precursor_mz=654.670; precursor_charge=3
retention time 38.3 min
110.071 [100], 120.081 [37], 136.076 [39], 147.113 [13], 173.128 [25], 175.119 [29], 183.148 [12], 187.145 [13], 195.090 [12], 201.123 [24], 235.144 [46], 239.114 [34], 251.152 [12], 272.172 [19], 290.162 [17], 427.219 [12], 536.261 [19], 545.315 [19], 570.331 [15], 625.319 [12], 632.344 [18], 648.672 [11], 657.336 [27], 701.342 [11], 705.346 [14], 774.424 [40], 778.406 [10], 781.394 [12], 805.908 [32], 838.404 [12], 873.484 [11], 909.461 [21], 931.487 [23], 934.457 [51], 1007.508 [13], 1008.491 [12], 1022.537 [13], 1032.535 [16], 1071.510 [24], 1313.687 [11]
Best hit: HTLPITDLHC(cam)GFGGPLAR (prob. 0.90)
Mods: carbamidomethylation on C10
Formula: C87H136N26O24S
Share of listed intensity explained: 49%
Backbone bonds with an ion: 8 of 17
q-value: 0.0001
Neutral mass: 1960.988 Da
Residues the ladder does not order: H1-T2, P4-D7, G11-F12, G13-A17
Fragment matches:
175.119,y1
570.331,y6
774.424,y8
934.457,y9
1071.510,y10
536.261,y10(2+)
805.908,y15(2+)
239.114,b2
778.406,b7
873.484,b8-18
648.672,p-18(3+)
251.152,LH internal
427.219,PITD internal
110.071,immonium H
120.081,immonium F

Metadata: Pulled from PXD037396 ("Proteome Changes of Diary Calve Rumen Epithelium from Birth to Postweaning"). The sample was prepared from Bos taurus. Recorded for this sample: strain: Holstein; material: rumen epithelium. Peptides were produced with trypsin as the protease. Tandem mass spectra were obtained on Q Exactive HF by means of HCD fragmentation.